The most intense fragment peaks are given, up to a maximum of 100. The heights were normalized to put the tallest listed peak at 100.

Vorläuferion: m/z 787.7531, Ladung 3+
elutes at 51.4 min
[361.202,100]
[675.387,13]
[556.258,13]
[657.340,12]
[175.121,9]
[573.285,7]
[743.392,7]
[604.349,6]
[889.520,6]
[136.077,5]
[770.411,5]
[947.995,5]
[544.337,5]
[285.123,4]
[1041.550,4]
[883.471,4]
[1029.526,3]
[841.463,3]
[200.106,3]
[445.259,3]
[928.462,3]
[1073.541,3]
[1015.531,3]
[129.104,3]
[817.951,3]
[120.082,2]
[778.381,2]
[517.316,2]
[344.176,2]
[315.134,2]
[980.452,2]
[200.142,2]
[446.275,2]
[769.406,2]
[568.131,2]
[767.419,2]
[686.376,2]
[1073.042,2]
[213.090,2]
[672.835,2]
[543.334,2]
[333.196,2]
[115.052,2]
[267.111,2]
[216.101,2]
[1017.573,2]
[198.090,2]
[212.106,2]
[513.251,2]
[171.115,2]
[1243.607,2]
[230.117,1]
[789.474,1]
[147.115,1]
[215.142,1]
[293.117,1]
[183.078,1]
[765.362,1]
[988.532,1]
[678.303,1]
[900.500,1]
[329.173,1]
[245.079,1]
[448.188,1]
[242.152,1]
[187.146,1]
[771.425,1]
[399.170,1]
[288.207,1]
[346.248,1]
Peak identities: y1 at 175.12; y2 at 288.21; y4 at 446.28; y5 at 517.32; y6 at 604.35; y7 at 675.39; y9 at 889.52; y9^2 at 445.26; y10 at 1017.57; b2 at 171.12; b3 at 242.15; b9 at 928.46; b10 at 1041.55; b12 at 1243.61; b13^2 at 672.84; b15-18^2 at 778.38; int. AAG at 200.11; int. ASA-18 at 212.11; int. ASA at 230.12; imm Y at 136.08
Candidates: {"VAAGYHDTLLSDTQTIASASAIR": 0.99}
PTMs: none
Elemental formula: C101H165N29O36
Calculated mass: 2360.1972 Da
Precursor error: +17.0 ppm
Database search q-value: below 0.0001
Source protein: tRNA(Met) cytidine acetate ligase (tmcAL, A0AB35FXI6)
Organism: Leuconostoc gelidum
Order not fixed by the main ion series: V1-A2, G4-L9, S11-D12, T15-I16, S20-A21
Further peaks fit a co-eluting peptide: GALHDEAASAGYETFAIPDGVGGR, 3+, precursor 787.72. Ions: y7 at 657.34; b8 at 765.36; y9 at 841.46; b11 at 980.45; y10 at 988.53

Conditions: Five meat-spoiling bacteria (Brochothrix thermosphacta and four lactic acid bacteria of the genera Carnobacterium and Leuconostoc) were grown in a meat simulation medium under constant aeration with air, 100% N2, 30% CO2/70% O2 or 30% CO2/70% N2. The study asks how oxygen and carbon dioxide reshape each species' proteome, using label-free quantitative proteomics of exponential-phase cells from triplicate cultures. Conditions of this sample: material: bacterial cells; medium: meat simulation medium; time: exponential growth phase. The proteins underwent trypsin digestion. Tandem mass spectra were obtained on Q Exactive HF-X by means of HCD fragmentation.